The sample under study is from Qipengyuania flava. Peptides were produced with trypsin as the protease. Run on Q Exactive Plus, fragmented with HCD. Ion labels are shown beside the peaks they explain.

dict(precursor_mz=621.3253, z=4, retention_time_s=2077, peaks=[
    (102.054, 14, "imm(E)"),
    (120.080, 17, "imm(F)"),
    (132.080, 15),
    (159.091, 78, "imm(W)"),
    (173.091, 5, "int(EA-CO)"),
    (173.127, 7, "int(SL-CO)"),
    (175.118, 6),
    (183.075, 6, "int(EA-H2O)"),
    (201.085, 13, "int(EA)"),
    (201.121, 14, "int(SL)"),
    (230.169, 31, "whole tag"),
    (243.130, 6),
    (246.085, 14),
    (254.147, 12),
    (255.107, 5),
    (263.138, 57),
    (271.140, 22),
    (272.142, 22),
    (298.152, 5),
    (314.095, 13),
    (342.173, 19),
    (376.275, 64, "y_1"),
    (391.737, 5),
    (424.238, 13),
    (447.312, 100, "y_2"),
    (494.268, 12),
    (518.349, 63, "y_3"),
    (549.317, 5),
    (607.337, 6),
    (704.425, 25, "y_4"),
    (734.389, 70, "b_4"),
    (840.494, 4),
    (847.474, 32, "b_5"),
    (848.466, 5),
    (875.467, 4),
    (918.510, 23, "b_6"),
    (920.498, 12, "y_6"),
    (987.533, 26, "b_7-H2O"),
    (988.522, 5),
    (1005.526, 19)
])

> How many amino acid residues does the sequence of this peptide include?
Its length is 18 residues.

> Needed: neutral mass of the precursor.
2481.272 Da; that is (m/z − 1.00728) times 4.

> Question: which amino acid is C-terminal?
Lysine, symbol K.

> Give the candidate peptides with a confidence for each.
(+229.16)-FEDILASLEAEDSEWAAK(+229.16)
Conf.: confident